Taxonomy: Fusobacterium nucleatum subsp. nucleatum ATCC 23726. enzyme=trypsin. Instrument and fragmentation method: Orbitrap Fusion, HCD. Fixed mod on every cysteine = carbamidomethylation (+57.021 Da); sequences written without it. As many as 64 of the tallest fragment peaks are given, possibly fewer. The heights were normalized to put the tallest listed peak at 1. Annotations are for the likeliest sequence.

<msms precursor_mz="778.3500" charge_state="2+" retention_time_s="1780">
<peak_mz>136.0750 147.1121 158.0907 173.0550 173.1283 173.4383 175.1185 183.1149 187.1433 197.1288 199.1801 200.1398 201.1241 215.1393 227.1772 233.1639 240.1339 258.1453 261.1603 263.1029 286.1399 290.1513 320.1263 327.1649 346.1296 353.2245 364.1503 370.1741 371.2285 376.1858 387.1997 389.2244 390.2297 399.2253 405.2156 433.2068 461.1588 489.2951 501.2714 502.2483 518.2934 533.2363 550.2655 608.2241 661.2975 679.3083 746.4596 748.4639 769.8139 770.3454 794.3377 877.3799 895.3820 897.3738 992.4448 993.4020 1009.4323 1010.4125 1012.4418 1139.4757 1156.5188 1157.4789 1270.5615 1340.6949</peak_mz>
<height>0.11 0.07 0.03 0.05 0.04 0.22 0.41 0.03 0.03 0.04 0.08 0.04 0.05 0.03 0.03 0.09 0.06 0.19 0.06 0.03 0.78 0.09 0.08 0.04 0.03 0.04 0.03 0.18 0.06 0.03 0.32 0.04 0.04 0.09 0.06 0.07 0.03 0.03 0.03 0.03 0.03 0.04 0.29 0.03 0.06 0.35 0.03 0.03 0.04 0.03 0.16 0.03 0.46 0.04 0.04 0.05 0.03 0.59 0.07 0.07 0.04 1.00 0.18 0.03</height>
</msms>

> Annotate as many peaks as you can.
y_1 at 175.1185, y_2 at 290.1513, y_3 at 387.1997, y_4 at 550.2655, y_5 at 679.3083, y_6 at 794.3377, y_7 at 895.3820, y_8 at 1010.4125, y_9 at 1157.4789, y_10 at 1270.5615, b_2 at 173.0550, b_3 at 286.1399, b_4 at 399.2253, y_1-NH3 at 158.0907, y_3-NH3 at 370.1741, y_4-NH3 at 533.2363, y_5-H2O at 661.2975, y_9-H2O at 1139.4757, a_3 at 258.1453, a_4 at 371.2285, internal II-CO at 199.1801, internal II at 227.1772, internal IF-CO at 233.1639, internal IF at 261.1603, internal FD at 263.1029, internal FDT at 364.1503, internal IFD at 376.1858, imm(Y) at 136.0750

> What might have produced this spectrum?
GDIIFDTDEYPN(deam)R, probability 0.99

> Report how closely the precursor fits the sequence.
Expected m/z 778.3492; deviation +1.0 ppm.

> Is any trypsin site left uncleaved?
There are none.

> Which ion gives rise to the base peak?
The identity of the m/z 1157.4789 peak is y_9: the last 9 residues (FDTDEYPNR), charge 1+.